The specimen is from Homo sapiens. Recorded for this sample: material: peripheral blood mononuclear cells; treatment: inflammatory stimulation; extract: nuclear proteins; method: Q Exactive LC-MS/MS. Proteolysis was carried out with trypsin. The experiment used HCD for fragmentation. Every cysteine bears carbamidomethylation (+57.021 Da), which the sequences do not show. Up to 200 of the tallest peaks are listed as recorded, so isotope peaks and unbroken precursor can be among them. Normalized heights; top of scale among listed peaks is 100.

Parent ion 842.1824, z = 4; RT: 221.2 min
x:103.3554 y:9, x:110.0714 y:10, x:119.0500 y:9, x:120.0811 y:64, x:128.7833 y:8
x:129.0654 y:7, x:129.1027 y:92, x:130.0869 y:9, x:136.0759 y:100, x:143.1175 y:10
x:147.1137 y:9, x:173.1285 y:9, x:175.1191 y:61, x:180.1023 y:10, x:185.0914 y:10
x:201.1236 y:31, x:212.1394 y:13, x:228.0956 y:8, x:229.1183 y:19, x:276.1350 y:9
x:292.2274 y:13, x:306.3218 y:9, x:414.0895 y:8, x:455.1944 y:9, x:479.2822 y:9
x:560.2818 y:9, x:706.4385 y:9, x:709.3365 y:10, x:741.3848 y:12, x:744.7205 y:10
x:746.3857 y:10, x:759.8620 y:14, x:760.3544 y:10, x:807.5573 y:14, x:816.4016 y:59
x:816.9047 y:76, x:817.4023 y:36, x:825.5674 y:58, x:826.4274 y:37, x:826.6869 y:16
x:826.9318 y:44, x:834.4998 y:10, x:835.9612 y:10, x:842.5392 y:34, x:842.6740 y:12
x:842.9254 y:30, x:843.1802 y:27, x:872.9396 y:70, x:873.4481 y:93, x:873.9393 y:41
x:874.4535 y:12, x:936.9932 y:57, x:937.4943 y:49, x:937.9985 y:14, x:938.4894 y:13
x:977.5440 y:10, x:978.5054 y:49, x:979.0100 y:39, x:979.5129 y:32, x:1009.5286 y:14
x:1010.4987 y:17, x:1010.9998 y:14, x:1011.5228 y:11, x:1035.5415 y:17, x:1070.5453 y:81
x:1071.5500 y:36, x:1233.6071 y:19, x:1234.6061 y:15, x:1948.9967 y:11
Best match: LDLAGRDLTDYLM[+15.9949]KILTERGYSFTTTAER
Match confidence: 0.90
Formula: C147H237N39O49S | Share of listed intensity explained: 60% | Observed mass: 3364.700 Da | Residues the ladder does not order: L1-D2, L3-D7, L8-D10, E18-E28
Peak identities:
ion	m/z
y(1)	175.1191
y(12)^2	709.3365
y(13)^2	759.8620
y(14)^2	816.4016
y(15)^2	872.9396
y(16)^2	936.9932
y(17)^2	1010.4987
b(2)	229.1183
b(7)	741.3848
b(10)	1070.5453
b(11)	1233.6071
y(17)-CH4SO^2	978.5054
a(2)	201.1236
int. AG	129.0654
int. M[+15.9949]K	276.1350
int. GYSF	455.1944
imm. F	120.0811
imm. Y	136.0759
y(14)^2 M+1	816.9047
y(14)^2 M+2	817.4023
y(15)^2 M+1	873.4481
y(16)^2 M+1	937.4943
y(16)^2 M+2	937.9985
y(17)-CH4SO^2 M+1	979.0100
y(17)-CH4SO^2 M+2	979.5129
y(17)^2 M+1	1010.9998
b(10) M+1	1071.5500
b(11) M+1	1234.6061